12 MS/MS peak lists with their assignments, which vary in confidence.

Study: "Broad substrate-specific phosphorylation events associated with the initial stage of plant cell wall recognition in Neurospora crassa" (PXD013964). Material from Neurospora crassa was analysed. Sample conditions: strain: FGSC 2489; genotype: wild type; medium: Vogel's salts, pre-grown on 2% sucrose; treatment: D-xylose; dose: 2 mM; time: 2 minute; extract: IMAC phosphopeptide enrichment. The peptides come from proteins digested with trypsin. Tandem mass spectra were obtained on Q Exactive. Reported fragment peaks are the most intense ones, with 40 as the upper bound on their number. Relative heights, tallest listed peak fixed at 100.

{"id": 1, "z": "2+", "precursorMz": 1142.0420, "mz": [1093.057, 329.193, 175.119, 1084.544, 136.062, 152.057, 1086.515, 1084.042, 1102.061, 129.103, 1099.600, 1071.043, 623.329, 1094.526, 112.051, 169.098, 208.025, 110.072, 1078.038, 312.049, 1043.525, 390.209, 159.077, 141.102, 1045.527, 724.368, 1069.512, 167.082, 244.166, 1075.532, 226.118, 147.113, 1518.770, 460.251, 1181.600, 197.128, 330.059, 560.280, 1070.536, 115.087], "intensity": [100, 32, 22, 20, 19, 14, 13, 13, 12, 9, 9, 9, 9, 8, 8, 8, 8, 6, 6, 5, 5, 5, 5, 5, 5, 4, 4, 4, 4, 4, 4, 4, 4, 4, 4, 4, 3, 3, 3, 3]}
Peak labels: {"175.119": "y1", "329.193": "y3", "560.280": "b6", "1086.515": "b11", "623.329": "y6-98", "724.368": "y7-98", "1099.600": "y10-98", "1069.512": "b11-17", "1093.057": "parent-98^2+", "159.077": "int(TG)", "197.128": "int(PV)", "226.118": "int(PQ)"}
Proposed peptides: {"RSTGASPVQSDVYITPQS(ph)PGR": "80%", "RSTGASPVQSDVYIT(ph)PQSPGR": "10%"}
Source protein: Uncharacterized protein (NCU04227, Q1K6U6); Residues: 87-107; Measured neutral mass: 2282.069 Da

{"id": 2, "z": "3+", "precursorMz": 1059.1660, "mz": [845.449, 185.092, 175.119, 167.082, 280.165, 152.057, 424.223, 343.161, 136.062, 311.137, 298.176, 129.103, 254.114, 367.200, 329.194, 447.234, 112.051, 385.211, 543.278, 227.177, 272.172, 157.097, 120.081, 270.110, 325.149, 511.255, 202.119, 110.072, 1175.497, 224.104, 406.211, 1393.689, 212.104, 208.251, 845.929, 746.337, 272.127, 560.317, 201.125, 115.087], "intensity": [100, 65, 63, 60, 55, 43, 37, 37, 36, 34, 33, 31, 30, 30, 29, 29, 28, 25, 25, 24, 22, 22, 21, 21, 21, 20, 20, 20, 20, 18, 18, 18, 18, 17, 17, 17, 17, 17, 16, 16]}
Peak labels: {"175.119": "y1", "447.234": "y4", "560.317": "y5", "845.449": "y8", "746.337": "y14^2+", "1393.689": "y14-98", "845.929": "y17-98^2+", "224.104": "b3-18", "311.137": "b4-18", "424.223": "b5-18", "511.255": "b6-18", "254.114": "int(SPS-18)", "272.127": "int(SPS)", "280.165": "int(PSL-18)", "298.176": "int(PSL)", "343.161": "int(PSSA)", "385.211": "int(SPSL)", "543.278": "int(PSSAIS)", "110.072": "immonium H"}
Proposed peptides: {"GSPSLSTSQPSSAISPLSPSGHTS(ph)PSTLSANR": "45%", "GSPSLSTSQPSSAISPLSPSGHT(ph)SPSTLSANR": "5%", "anything else": "50%"}
Measured neutral mass: 3174.476 Da

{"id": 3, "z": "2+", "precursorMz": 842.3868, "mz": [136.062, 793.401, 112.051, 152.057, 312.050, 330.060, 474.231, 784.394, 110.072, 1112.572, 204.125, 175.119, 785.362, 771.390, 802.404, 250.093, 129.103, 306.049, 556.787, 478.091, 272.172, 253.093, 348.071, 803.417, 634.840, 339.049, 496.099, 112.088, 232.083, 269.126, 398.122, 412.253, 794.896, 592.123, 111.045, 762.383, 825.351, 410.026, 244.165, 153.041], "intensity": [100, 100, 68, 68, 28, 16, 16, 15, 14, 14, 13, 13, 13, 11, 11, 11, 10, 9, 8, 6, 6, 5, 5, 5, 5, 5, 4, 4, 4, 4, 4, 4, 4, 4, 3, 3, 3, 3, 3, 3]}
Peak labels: {"175.119": "y1", "474.231": "b4", "1112.572": "y11-98", "556.787": "y11-98^2+", "634.840": "y12-98^2+", "793.401": "parent-98^2+", "112.088": "immonium R-17"}
Proposed peptides: {"TSERPPLS(ph)ATNSTSR": "20%", "TSERPPLSATNSTS(ph)R": "10%", "TSERPPLSATNS(ph)TSR": "10%", "TSERPPLSAT(ph)NSTSR": "10%", "anything else": "50%"}
Measured neutral mass: 1682.759 Da

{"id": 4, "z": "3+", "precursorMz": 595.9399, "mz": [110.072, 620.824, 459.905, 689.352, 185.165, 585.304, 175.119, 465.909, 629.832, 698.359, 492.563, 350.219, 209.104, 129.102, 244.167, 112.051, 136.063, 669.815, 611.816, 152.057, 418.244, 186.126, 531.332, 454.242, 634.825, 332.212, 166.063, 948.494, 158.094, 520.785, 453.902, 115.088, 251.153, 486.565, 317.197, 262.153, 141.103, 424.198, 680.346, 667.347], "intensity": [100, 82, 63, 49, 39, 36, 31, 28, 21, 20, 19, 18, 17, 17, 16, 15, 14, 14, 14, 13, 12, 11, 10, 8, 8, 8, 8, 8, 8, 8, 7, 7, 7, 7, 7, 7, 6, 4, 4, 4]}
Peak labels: {"175.119": "y1", "317.197": "y3", "418.244": "y4", "531.332": "y5", "350.219": "b3", "158.094": "y1-17", "669.815": "y12-98^2+", "332.212": "b3-18", "185.165": "a2", "110.072": "immonium H"}
Proposed peptides: {"VIHAES(ph)RTNS(ph)LTAAR": "40%", "VIHAESRT(ph)NS(ph)LTAAR": "30%", "VIHAES(ph)RT(ph)NSLTAAR": "20%"}
Source protein: Meiotically up-regulated 72 protein (NCU09079, V5IPY0); Residues: 605-619; Measured neutral mass: 1784.798 Da

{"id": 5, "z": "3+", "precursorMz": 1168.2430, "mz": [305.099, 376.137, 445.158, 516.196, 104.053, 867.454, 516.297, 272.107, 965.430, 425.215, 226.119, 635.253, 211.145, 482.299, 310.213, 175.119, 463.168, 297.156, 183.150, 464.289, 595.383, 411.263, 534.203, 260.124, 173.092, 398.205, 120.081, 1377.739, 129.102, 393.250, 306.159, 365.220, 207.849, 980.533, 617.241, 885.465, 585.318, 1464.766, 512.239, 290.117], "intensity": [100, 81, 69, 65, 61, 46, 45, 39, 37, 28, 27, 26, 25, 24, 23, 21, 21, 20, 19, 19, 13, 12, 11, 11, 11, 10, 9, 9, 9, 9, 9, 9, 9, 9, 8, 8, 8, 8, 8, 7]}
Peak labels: {"175.119": "y1", "306.159": "y2", "516.297": "y4", "965.430": "y8", "305.099": "b2", "376.137": "b3", "463.168": "b4", "534.203": "b5", "635.253": "b6", "585.318": "y5-98", "867.454": "y8-98", "980.533": "y9-98", "1377.739": "y13-98", "1464.766": "y14-98", "445.158": "b4-18", "516.196": "b5-18", "617.241": "b6-18", "173.092": "int(AT)", "183.150": "int(PI-28)", "211.145": "int(PI)", "226.119": "int(PQ)", "260.124": "int(SAT)", "272.107": "int(MAS-18)", "290.117": "int(MAS)", "297.156": "int(PQA)", "310.213": "int(PIV)", "398.205": "int(PTAQ)", "411.263": "int(TPIV)", "425.215": "int(PQAQ)", "482.299": "int(PIVTA)", "595.383": "int(PIVTAL)", "104.053": "immonium M"}
Proposed peptides: {"(ac)-MMASATPIVTALPQAQSTVSPTAQLPANS(ph)PIMR": "90%"}
Modified residues: acetylation on the N-terminus and phosphorylation on S29; Monoisotopic mass: 3501.7071 Da; Precursor error: +0.0 ppm; Matched intensity: 92%; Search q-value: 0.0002; Source protein: Uncharacterized protein (NCU07192, Q1K5V2); Residues: 1-33; Measured neutral mass: 3501.707 Da; Residues the ladder does not order: M1-M2, P7-L25, P26-S29, P30-I31

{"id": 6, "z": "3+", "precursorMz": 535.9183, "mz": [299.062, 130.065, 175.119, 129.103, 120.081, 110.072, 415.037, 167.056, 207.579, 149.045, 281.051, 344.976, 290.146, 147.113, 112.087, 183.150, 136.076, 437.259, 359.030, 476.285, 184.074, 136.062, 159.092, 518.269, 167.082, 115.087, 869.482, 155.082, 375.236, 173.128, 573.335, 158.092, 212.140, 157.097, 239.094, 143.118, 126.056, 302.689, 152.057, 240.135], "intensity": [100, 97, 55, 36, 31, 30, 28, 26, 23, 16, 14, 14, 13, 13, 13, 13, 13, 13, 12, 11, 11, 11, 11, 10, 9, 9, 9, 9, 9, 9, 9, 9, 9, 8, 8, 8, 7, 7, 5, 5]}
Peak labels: {"175.119": "y1", "375.236": "y3", "476.285": "y4", "573.335": "y5", "158.092": "y1-17", "212.140": "b2-18", "112.087": "immonium R-17", "159.092": "immonium W"}
Proposed peptides: {"KTS(ph)IGLWS(ph)PTSLR": "60%", "KT(ph)SIGLWS(ph)PTSLR": "25%"}
Source protein: Phosphoglycerate mutase (NCU07258, Q7S957); Residues: 576-588; Measured neutral mass: 1604.733 Da

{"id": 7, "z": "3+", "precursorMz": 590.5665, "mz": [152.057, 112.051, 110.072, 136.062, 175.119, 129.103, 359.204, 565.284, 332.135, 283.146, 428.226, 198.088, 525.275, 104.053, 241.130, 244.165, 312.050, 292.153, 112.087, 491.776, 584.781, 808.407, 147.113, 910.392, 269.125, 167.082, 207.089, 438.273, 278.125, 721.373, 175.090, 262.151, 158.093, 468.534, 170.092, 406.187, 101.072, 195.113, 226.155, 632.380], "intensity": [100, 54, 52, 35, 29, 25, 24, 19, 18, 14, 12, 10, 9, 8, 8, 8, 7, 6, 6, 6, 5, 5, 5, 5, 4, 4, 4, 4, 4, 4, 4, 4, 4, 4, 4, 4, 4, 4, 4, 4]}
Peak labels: {"175.119": "y1", "262.151": "y2", "359.204": "y3", "332.135": "y5^2+", "158.093": "y1-17", "428.226": "y4-98", "565.284": "y5-98", "283.146": "y5-98^2+", "721.373": "y7-98", "808.407": "y8-98", "584.781": "y12-98^2+", "198.088": "b3-98", "269.125": "b4-98", "406.187": "b5-98", "910.392": "b11-98", "101.072": "a2", "104.053": "immonium M", "110.072": "immonium H", "112.087": "immonium R-17"}
Proposed peptides: {"AGS(ph)AHGTMASGVHS(ph)PSR": "98%"}
Modified residues: phosphorylation on S3 and phosphorylation on S14; Monoisotopic mass: 1768.6753 Da; Precursor error: +1.3 ppm; Matched intensity: 43%; Source protein: AMI1 protein (eat-3, Q7SDY4); Residues: 1612-1628; Measured neutral mass: 1768.678 Da; Residues the ladder does not order: A1-V12, H13-S14

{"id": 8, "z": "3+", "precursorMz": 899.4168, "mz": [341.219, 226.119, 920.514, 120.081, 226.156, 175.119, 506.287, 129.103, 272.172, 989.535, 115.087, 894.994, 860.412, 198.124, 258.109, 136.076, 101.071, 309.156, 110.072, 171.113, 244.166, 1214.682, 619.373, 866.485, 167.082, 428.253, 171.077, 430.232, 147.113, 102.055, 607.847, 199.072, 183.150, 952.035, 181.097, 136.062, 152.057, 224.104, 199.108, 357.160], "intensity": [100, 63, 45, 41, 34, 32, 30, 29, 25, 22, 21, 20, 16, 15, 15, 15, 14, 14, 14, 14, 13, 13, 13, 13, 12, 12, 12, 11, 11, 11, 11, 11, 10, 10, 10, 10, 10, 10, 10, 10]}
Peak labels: {"175.119": "y1", "272.172": "y2", "506.287": "y4", "619.373": "y5", "920.514": "y8", "989.535": "y9-98", "1214.682": "y11-98", "607.847": "y11-98^2+", "258.109": "b3-98", "357.160": "int(PQM)", "101.071": "immonium Q", "110.072": "immonium H", "120.081": "immonium F"}
Proposed peptides: {"SST(ph)PQMGGISGTSIPKS(ph)PGFLPHPR": "25%", "S(ph)STPQMGGISGTSIPKS(ph)PGFLPHPR": "20%", "SS(ph)TPQMGGISGTSIPKS(ph)PGFLPHPR": "15%", "SSTPQMGGISGTS(ph)IPKS(ph)PGFLPHPR": "10%", "anything else": "30%"}
Measured neutral mass: 2695.229 Da

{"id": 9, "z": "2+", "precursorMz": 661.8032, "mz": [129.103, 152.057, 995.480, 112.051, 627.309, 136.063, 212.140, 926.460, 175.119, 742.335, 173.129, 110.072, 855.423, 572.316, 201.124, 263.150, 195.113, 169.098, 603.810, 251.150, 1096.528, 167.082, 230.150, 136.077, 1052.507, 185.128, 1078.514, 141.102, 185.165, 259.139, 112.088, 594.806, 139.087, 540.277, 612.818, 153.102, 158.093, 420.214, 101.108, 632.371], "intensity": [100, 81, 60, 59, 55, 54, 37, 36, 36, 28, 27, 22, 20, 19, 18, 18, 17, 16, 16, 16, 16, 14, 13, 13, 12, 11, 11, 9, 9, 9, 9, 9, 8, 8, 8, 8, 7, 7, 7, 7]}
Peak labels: {"175.119": "y1", "540.277": "y4", "627.309": "y5", "742.335": "y6", "855.423": "y7", "926.460": "y8", "230.150": "b2", "158.093": "y1-17", "259.139": "y2-17", "995.480": "y9-98", "1096.528": "y10-98", "212.140": "b2-18", "101.108": "a1", "612.818": "parent-98^2+", "112.088": "immonium R-17", "136.077": "immonium Y"}
Proposed peptides: {"KTS(ph)ALDSTYTR": "99%"}
Modified residues: phosphorylation on S3; Monoisotopic mass: 1321.5915 Da; Precursor error: +0.3 ppm; Matched intensity: 39%; Source protein: Sister chromatid separation protein (NCU09319, V5IPR1); Residues: 229-239; Measured neutral mass: 1321.592 Da; Residues the ladder does not order: K1-T2, T8-T10

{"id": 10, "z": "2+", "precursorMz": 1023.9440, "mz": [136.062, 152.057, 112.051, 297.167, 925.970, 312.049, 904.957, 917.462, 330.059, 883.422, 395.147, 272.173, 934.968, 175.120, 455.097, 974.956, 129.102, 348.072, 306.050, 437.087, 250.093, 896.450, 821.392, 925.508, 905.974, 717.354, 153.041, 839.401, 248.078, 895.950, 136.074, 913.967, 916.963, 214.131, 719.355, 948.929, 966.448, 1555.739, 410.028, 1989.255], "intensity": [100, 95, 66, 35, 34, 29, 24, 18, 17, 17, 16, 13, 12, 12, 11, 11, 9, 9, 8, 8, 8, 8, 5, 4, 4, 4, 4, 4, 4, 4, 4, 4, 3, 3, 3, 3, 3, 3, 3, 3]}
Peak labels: {"175.120": "y1", "272.173": "y2", "214.131": "b2", "395.147": "b3", "297.167": "b3-98", "821.392": "b9-98", "974.956": "parent-98^2+", "136.074": "immonium Y"}
Proposed peptides: {"GRT(ph)PPGASDSYVPSRS(ph)PR": "60%", "GRTPPGASDS(ph)YVPSRS(ph)PR": "5%", "GRT(ph)PPGASDSYVPS(ph)RSPR": "5%", "GRTPPGASDSY(ph)VPSRS(ph)PR": "5%", "anything else": "25%"}
Measured neutral mass: 2045.873 Da

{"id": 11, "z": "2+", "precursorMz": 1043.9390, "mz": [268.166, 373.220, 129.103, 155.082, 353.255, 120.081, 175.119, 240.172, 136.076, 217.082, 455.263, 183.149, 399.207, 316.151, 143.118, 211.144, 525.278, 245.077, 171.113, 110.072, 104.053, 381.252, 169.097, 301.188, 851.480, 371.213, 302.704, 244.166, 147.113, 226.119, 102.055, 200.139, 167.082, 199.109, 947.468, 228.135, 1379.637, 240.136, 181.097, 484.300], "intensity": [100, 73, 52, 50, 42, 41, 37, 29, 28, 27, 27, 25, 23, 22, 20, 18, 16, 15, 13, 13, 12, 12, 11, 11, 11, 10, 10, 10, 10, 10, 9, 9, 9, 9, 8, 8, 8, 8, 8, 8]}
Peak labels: {"175.119": "y1", "373.220": "y3", "211.144": "b2", "268.166": "b3", "381.252": "b4", "183.149": "a2", "240.172": "a3", "353.255": "a4", "143.118": "int(GI-28)", "155.082": "int(PG)", "171.113": "int(GI)", "181.097": "int(PT-18)", "199.109": "int(PT)", "399.207": "int(PGIM)", "104.053": "immonium M", "120.081": "immonium F", "136.076": "immonium Y"}
Proposed peptides: {"LPGIMS(ph)YFNQSGAST(ph)PTR": "30%", "LPGIMSY(ph)FNQSGAST(ph)PTR": "15%", "LPGIMS(ph)YFNQSGAS(ph)TPTR": "10%", "LPGIMS(ph)YFNQS(ph)GASTPTR": "10%", "anything else": "35%"}
Measured neutral mass: 2085.863 Da

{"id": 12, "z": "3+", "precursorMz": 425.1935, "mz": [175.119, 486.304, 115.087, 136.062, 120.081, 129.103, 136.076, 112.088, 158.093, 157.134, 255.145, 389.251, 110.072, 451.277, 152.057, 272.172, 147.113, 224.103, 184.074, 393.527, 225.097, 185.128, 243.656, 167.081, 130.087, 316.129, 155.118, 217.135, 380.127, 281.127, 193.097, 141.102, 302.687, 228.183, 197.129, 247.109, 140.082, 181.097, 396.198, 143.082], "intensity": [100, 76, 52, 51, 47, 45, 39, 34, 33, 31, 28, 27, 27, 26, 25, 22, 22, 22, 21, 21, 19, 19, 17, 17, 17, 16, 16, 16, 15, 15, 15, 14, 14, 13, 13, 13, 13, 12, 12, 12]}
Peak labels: {"175.119": "y1", "389.251": "y3", "486.304": "y4", "243.656": "y4^2+", "158.093": "y1-17", "247.109": "b2-64", "380.127": "b3-98", "112.088": "immonium R-17", "136.076": "immonium Y"}
Proposed peptides: {"M(ox)YS(ph)PNVPTLR": "90%"}
Modified residues: oxidation on M1 and phosphorylation on S3; Monoisotopic mass: 1272.5574 Da; Precursor error: +1.0 ppm; Matched intensity: 34%; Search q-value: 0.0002; Source protein: JmjC domain-containing protein (dmm-1, Q1K4Y2); Residues: 948-957; Measured neutral mass: 1272.559 Da; Residues the ladder does not order: M1-V6, T8-L9